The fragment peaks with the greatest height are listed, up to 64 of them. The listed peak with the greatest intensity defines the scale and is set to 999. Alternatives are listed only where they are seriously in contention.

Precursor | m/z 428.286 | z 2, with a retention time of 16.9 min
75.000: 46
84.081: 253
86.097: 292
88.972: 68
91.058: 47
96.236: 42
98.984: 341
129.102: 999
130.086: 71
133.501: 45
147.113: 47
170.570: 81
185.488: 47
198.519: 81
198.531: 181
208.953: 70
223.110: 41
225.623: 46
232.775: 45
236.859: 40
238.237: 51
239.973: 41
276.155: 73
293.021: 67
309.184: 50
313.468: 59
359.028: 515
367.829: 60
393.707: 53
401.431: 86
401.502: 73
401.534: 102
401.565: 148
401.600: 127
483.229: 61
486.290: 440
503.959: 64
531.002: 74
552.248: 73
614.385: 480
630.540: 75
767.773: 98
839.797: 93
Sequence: LKKPIEK
Estimated probability: 95%
Modifications: none
Calculated mass: 854.5589 Da
Matched intensity: 45%
Bonds covered: 4 of 6
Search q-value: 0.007
From protein: Large ribosomal subunit protein eL14 (Q15ER7)
Residues: 129-135
Observed mass: 854.557 Da
Order not fixed by the main ion series: L1-K2, P4-I5
Ion assignments:
75.000: 46 = unassigned
84.081: 253 = imm K-NH3
86.097: 292 = imm L/I
88.972: 68 = unassigned
91.058: 47 = unassigned
96.236: 42 = unassigned
98.984: 341 = unassigned
129.102: 999 = y1-H2O
130.086: 71 = y1-NH3
133.501: 45 = unassigned
147.113: 47 = y1
170.570: 81 = unassigned
185.488: 47 = unassigned
198.519: 81 = unassigned
198.531: 181 = unassigned
208.953: 70 = unassigned
223.110: 41 = unassigned
225.623: 46 = unassigned
232.775: 45 = unassigned
236.859: 40 = unassigned
238.237: 51 = unassigned
239.973: 41 = unassigned
276.155: 73 = y2
293.021: 67 = unassigned
309.184: 50 = unassigned
313.468: 59 = unassigned
359.028: 515 = unassigned
367.829: 60 = unassigned
393.707: 53 = unassigned
401.431: 86 = unassigned
401.502: 73 = unassigned
401.534: 102 = unassigned
401.565: 148 = unassigned
401.600: 127 = unassigned
483.229: 61 = unassigned
486.290: 440 = y4
503.959: 64 = unassigned
531.002: 74 = unassigned
552.248: 73 = unassigned
614.385: 480 = y5
630.540: 75 = unassigned
767.773: 98 = unassigned
839.797: 93 = unassigned

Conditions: The sample comes from Schistosoma mansoni. Sample conditions: material: esophageal fragment of adult worm; time: adult, 45 days after mouse infection. The protein sample was treated with trypsin for digestion. Acquisition was done on Q Exactive HF.